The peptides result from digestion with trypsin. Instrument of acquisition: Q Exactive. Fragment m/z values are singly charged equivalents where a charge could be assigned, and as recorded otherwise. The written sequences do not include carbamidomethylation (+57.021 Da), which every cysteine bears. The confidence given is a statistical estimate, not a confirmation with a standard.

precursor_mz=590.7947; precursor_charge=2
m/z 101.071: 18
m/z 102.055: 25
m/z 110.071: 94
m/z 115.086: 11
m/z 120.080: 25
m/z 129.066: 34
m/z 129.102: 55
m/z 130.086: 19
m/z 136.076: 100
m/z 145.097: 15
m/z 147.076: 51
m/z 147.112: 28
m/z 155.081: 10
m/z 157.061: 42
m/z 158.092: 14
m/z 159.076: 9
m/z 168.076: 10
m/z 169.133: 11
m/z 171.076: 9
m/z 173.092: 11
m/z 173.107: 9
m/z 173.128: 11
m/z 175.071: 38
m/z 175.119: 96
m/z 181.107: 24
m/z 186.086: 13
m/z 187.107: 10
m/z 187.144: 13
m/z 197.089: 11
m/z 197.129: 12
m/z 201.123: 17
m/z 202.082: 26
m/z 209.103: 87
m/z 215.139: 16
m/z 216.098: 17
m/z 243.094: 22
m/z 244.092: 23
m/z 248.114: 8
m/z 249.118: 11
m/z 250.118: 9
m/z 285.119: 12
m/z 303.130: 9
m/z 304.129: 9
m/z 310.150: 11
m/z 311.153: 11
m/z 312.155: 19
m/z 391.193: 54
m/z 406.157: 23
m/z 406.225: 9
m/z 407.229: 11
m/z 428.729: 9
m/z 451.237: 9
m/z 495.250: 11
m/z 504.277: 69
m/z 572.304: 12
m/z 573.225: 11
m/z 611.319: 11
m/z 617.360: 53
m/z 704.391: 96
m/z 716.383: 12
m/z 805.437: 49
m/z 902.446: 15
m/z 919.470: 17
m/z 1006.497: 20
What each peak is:
- 175.119: y(1) +R
- 391.193: y(3) +TD
- 504.277: y(4) +L
- 617.360: y(5) +L
- 704.391: y(6) +S
- 805.437: y(7) +T
- 175.071: b(2) +SS
- 158.092: y(1)-17
- 451.237: y(8)-18^2
- 495.250: y(9)-17^2
- 157.061: b(2)-18
- 244.092: b(3)-18
- 147.076: a(2)
- 173.128: int(SL-28)
- 187.144: int(LT-28)
- 197.129: int(LT-18)
- 201.123: int(SL)
- 202.082: int(SN)
- 215.139: int(LT)
- 216.098: int(NT)
- 285.119: int(SNT-18)
- 303.130: int(SNT)
Assignment: SSSNTSLLTDR, very strong, 99%
Modifications: none | Chemical formula: C46H81N15O21 | Theoretical neutral mass: 1179.5731 Da | Precursor error: +1.4 ppm | Neutral mass: 1179.575 Da